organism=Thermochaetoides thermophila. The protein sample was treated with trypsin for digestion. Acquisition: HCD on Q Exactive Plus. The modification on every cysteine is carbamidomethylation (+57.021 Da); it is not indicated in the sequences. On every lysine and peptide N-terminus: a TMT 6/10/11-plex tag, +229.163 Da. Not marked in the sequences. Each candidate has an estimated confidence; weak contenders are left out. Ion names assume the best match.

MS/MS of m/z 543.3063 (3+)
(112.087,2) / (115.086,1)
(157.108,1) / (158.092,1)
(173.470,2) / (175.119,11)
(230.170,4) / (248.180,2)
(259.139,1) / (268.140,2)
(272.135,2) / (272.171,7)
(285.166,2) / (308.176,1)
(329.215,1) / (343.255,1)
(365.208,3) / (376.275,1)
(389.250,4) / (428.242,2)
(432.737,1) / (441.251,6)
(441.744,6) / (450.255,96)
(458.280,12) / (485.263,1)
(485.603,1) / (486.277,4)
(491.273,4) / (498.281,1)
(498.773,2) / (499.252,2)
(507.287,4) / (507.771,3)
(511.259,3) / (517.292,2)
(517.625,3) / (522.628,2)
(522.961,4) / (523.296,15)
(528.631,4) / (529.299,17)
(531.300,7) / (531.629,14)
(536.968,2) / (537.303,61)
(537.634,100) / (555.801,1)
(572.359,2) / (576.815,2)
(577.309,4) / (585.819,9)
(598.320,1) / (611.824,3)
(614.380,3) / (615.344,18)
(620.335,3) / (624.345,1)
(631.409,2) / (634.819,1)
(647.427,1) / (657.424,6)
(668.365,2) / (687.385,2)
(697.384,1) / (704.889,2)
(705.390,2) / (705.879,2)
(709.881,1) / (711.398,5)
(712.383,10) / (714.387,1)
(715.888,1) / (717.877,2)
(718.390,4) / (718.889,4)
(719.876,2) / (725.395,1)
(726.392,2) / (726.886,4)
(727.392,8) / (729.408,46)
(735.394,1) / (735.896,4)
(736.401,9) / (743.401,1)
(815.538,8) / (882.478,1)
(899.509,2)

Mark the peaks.
R-NH3 immonium: 112.087
y1-H2O: 157.108
y1-NH3: 158.092
y1: 175.119
intact tag: 230.170
y2-NH3: 259.139
int DR: 272.135
int QR: 285.166
y5++: 308.176
b1: 343.255
b4++: 365.208
y3: 389.250
y7-H2O++: 441.251
y7-NH3++: 441.744
y7++: 450.255
b2: 458.280
b6-H2O++: 498.281
b6-NH3++: 498.773
y8-NH3++: 499.252
b6++: 507.287
y8++: 507.771
int QRPE: 511.259
prec-H2O+++: 537.303
prec-NH3+++: 537.634
y9-H2O++: 576.815
y9-NH3++: 577.309
y9++: 585.819
y5-NH3: 598.320
b8-NH3++: 611.824
b3: 614.380
y5: 615.344
b8++: 620.335
y10-NH3++: 634.819
b9-NH3++: 668.365
b4-H2O: 711.398
b4-NH3: 712.383
b10-H2O++: 718.390
b10-NH3++: 718.889
b4: 729.408
y7-NH3: 882.478
y7: 899.509

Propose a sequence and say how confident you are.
{"IDRDQRPELTR": "99%"}

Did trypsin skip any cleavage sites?
n = 1; after R3.

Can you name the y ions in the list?
y1, y3, y5, y7, y8 and y9.

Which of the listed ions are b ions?
b1, b2, b3, b4, b6 and b8.